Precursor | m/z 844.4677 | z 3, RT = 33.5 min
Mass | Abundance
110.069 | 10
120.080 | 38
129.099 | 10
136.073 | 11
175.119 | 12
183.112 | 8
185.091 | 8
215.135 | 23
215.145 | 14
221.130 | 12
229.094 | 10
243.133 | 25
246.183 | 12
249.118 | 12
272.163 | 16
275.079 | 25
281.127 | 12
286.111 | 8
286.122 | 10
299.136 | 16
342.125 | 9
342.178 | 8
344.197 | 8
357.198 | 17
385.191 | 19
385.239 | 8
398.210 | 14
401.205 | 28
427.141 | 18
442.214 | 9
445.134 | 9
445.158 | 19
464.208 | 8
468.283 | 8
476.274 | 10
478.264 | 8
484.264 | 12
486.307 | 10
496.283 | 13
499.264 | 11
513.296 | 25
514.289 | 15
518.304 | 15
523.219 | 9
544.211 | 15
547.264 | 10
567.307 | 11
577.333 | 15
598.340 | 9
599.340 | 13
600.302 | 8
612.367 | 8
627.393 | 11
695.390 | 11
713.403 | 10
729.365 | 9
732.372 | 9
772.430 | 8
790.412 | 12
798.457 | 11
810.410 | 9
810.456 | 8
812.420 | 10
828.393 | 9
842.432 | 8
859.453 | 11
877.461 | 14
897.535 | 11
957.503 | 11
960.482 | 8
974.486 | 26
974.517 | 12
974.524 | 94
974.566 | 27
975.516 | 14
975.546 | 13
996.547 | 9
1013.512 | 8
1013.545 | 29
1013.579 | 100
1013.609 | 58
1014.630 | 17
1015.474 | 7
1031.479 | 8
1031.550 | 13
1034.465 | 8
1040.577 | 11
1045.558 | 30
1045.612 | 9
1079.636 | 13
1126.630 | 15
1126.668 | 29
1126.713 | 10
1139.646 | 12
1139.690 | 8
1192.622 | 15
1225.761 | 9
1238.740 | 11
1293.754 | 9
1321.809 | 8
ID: IETGIIKPGMVVTFAPSNVTTEVK
Conf.: 99%
Modified residues: none
Formula: C114H191N27O35S
Monoisotopic mass: 2530.3717 Da
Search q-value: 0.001
Residues whose order the peaks leave open: I1-E2, T3-G4, I6-M10, S17-T20, T21-E22, V23-K24
Annotation: imm(F) (120.080) | y(10) (1045.558) | b(4) (401.205) | b(2) (243.133) | y(11) (1192.622) | b(5) (514.289) | y(8) (877.461) | y(9) isotope (975.516) | b(5)-H2O (496.283) | y(9) (974.517) | y(2) (246.183) | b(11) (1139.646) | y(9)-NH3 (957.503) | b(10) (1040.577) | b(12) (1238.740) | y(8)-H2O (859.453) | y(4) (476.274) | y(7)-H2O (772.430)

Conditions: Cleavage enzyme: trypsin.